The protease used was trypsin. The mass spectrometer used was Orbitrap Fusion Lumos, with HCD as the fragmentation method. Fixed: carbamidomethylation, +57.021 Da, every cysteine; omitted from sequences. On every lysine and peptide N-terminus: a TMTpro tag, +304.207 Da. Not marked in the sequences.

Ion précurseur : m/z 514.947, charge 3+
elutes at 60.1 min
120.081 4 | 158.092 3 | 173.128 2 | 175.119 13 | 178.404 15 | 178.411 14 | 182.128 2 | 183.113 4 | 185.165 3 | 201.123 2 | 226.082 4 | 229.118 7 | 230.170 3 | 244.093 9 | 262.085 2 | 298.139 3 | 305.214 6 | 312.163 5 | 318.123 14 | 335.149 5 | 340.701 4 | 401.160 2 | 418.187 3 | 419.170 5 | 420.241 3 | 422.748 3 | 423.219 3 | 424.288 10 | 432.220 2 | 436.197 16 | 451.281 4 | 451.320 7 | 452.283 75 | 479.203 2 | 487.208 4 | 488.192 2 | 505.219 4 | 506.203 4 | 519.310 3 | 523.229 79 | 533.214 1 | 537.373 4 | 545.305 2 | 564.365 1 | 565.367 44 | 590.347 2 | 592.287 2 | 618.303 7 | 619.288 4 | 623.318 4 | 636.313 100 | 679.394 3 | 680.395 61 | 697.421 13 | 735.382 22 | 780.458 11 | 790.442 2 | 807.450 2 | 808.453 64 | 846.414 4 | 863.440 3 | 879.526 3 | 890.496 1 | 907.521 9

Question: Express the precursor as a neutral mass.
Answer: 1541.819 Da [(m/z − 1.00728) × 3].

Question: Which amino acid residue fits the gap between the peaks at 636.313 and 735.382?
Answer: Taking the difference yields 99.069, in agreement with valine (V), residue mass 99.068.

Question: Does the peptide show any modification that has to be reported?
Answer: No, nothing to report.

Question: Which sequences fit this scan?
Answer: FIDQVLSTCR
Match probability: 99%

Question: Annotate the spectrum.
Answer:
120.08 immonium F
158.09 y(1)-NH3
173.13 int(LS-CO)
175.12 y(1)
183.11 int(LS-H2O)
201.12 int(LS)
229.12 int(ID)
244.09 int(DQ)
262.09 int(TC)
305.21 whole tag
318.12 y(2)-NH3
335.15 y(2)
418.19 y(3)-H2O
419.17 y(3)-NH3
423.22 y(7)-H2O(2+)
424.29 a(1)
432.22 y(7)(2+)
436.20 y(3)
452.28 b(1)
505.22 y(4)-H2O
506.20 y(4)-NH3
523.23 y(4)
537.37 a(2)
565.37 b(2)
618.30 y(5)-H2O
619.29 y(5)-NH3
636.31 y(5)
680.40 b(3)
735.38 y(6)
780.46 a(4)
790.44 b(4)-H2O
808.45 b(4)
846.41 y(7)-NH3
863.44 y(7)
879.53 a(5)
890.50 b(5)-NH3
907.52 b(5)